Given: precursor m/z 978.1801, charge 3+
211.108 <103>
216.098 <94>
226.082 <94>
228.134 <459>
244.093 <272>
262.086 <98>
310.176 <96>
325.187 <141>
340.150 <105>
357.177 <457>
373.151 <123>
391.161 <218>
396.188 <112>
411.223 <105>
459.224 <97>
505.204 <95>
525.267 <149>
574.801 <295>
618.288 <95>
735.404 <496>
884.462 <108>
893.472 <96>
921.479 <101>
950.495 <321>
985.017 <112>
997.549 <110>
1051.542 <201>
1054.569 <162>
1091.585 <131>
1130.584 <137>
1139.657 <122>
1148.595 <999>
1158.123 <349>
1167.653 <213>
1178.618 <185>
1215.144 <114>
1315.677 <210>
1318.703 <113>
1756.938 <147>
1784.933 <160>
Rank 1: INEFNPTADRPFVLGLPTGGTPLNTYK (confidence 0.99)
Chemical formula: C134H206N34O40; Calculated mass: 2931.5131 Da; Matched intensity: 79%; Cleavages seen: 13 of 26; Species: Aliivibrio salmonicida; Residues whose order the peaks leave open: I1-N2, P6-L14, G15-L16, G20-T21, P22-L23, Y26-K27
Annotation: 211.108 = b2-NH3 | 216.098 = internal NT | 226.082 = internal NE-H2O | 228.134 = b2 | 244.093 = internal NE | 310.176 = y2 | 325.187 = internal PLN | 340.150 = b3-NH3 | 357.177 = b3 | 373.151 = internal NEF-H2O | 391.161 = internal NEF | 411.223 = y3 | 505.204 = internal NEFN | 525.267 = y4 | 574.801 = y11++ | 618.288 = b5 | 735.404 = y6 | 884.462 = b16-NH3++ | 893.472 = y8 | 950.495 = y9 | 1051.542 = y10 | 1130.584 = y11-H2O | 1148.595 = y11 | 1158.123 = y22++ | 1215.144 = y23++ | 1318.703 = y13 | 1756.938 = a16 | 1784.933 = b16

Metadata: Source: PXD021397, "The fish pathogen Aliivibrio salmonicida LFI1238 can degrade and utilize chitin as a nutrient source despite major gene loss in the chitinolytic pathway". The sample analysed here came from Aliivibrio salmonicida LFI1238. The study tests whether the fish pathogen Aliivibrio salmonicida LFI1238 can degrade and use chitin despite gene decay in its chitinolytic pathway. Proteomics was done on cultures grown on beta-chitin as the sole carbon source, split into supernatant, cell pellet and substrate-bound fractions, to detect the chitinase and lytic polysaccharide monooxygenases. Conditions of this sample: strain: LFI1238; medium: minimal medium with 1% beta-chitin as sole carbon source; time: mid-exponential phase. The protease here was trypsin. Spectra from Q Exactive, fragmentation method HCD.